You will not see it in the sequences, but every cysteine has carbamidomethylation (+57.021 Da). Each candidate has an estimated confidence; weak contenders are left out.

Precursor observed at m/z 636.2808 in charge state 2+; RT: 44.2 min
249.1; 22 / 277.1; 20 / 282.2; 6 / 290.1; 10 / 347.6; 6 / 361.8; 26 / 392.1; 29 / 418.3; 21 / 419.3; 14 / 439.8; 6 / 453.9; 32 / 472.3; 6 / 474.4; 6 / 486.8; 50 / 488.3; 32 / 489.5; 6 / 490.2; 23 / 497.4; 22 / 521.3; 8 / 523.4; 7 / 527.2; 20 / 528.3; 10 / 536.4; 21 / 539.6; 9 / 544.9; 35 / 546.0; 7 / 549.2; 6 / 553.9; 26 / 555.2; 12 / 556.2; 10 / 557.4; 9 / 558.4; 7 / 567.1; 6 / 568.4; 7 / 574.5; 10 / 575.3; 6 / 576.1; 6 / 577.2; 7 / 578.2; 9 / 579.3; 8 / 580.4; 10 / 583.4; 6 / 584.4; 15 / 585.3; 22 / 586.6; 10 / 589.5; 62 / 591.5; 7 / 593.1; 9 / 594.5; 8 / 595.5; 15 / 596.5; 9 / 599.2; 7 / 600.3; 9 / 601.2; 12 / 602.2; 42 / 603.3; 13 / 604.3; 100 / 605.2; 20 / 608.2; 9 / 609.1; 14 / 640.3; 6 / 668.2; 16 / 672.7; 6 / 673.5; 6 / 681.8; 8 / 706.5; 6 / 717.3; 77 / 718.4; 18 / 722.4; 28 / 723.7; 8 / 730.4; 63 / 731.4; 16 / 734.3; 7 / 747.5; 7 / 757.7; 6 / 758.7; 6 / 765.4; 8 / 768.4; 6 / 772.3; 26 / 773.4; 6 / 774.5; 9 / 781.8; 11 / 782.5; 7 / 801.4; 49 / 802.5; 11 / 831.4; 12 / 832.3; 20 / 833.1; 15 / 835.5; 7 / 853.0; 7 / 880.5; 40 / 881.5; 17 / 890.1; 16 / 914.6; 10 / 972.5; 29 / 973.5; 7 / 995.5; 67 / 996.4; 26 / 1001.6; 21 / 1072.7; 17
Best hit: FEDYLNAES(+27.99)R
Match confidence: 90%
PTMs: formylation on S9
Monoisotopic mass: 1270.5466 Da
Precursor mass error: +0.4 ppm
Intensity explained: 30%
Cleavages seen: 6 of 9
Neutral mass: 1270.547 Da
Marked peaks: 604.3 [y5+], 717.3 [y6+], 995.5 [y8+], 880.5 [y7+], 392.1 [b3+], 996.4 [y8+ isotope], 490.2 [y4+], 249.1 [a2+], 605.2 [y5+ isotope], 277.1 [b2+], 527.2 [a4+], 718.4 [y6+ isotope], 881.5 [y7+ isotope], 555.2 [b4+], 290.1 [y2+], 782.5 [b6+], 472.3 [y4-H2O+], 640.3 [a5+]

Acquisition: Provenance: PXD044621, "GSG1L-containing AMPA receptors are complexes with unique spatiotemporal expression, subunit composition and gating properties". The sample material stems from Rattus norvegicus. Affinity purification from solubilized rat brain membranes; SDS-PAGE, silver stain, lanes cut in two, in-gel trypsin digestion; nano-LC C18 reversed phase, Orbitrap Elite, positive ESI, CID top-10 data-dependent acquisition. The sample: material: brain membranes; extract: affinity purified protein complexes, in-gel tryptic digest. Proteins were proteolysed with trypsin. Acquisition instrument: LTQ Orbitrap Elite. Fragment tolerance: 0.5 m/z.